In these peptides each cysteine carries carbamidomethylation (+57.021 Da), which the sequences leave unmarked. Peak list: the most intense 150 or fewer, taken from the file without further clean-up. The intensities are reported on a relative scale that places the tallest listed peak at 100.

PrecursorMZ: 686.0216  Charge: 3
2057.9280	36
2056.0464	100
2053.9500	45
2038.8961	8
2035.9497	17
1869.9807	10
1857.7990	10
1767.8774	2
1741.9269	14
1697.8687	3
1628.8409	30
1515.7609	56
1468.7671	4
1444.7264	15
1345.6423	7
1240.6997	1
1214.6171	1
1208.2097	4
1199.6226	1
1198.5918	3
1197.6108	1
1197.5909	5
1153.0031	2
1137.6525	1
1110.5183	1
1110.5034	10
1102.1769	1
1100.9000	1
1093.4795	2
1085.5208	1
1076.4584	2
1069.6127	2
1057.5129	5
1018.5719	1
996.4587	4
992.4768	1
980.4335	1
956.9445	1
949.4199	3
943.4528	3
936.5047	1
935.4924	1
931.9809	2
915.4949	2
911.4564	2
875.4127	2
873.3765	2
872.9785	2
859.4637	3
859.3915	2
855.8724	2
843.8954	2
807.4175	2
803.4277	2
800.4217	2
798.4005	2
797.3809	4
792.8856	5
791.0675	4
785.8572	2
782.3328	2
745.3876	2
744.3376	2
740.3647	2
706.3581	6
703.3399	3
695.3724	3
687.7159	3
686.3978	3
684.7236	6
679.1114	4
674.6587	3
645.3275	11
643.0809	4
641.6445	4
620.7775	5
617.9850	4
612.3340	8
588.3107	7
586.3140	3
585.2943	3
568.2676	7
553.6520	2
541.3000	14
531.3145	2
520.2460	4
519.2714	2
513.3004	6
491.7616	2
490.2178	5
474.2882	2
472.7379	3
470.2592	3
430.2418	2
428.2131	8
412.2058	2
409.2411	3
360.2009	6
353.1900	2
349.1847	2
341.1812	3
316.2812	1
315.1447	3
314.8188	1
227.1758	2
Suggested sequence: ADQLIAVDHYAK[hydroxyisobutyryl]GDIANR 90%
Precursor error: +2.2 ppm
Intensity explained: 51%
Backbone bonds with an ion: 11 of 17
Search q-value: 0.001
Protein's organism: Mus musculus
Stretches of unproven order: A1-D2, D8-A11, D14-I15, N17-R18
Matched peaks: p 2056.0464 | y13 1515.7609 | y14 1628.8409 | y12 1444.7264 | y15 1741.9269 | b5 541.3000 | y6 645.3275 | y16 1869.9807 | b6 612.3340 | b4 428.2131 | y11 1345.6423 | y5 588.3107 | y3 360.2009 | b12^2+ 706.3581 | a5 513.3004 | b11 1197.5909 | b13 1468.7671 | y7 859.4637 | internal DQLI 470.2592 | b11 isotope 1198.5918 | y7^2+ 430.2418 | b16 1767.8774 | y16^2+ 935.4924

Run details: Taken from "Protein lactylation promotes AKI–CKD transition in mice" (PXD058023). Sample origin: Mus musculus. Conditions of this sample: material: kidney. Peptides were produced with trypsin as the protease. MS instrument: timsTOF Pro. These are deconvoluted peaks, so an ion of higher charge, the precursor included, can appear at its 1+ m/z.